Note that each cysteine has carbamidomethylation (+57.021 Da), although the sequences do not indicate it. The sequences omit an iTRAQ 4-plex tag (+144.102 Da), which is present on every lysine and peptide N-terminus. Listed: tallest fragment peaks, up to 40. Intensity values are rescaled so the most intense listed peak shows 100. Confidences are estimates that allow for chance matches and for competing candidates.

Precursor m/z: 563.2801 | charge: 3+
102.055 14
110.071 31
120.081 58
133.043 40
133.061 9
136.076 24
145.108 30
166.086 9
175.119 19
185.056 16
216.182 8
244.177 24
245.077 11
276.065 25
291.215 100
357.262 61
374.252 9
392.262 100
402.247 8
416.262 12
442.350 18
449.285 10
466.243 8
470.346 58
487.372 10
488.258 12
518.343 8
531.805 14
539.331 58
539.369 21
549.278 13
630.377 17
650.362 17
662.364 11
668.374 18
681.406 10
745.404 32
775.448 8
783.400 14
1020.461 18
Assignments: y1 +K 291.215, y2 +T 392.262, y3 +F 539.331, y4 +E 668.374, y5 +D 783.400, b1 +V 244.177, b2 +L 357.262, b3 +L 470.346, b4 +C 630.377, b5 +D 745.404, b7 +CD 1020.461, y2-H2O 374.252, y4-H2O 650.362, a1 216.182, a3 442.350, internal DE 245.077, internal CD 276.065, imm(E) 102.055, imm(F) 120.081, imm(C(cam)) 133.043, cleaved tag 145.108
Best candidate: VLLCDCDEFTK [99%]
Monoisotopic mass: 1686.8201 Da | Explained intensity: 74% | Bond coverage: 10 of 10 | Order not shown by the fragments: none

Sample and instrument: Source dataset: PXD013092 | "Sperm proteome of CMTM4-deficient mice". Taxonomy: Mus musculus. Recorded for this sample: material: sperm; itraq mix: Cmtm4 knockout and wild type. Peptides were generated by digestion with trypsin. Recorded on Q Exactive.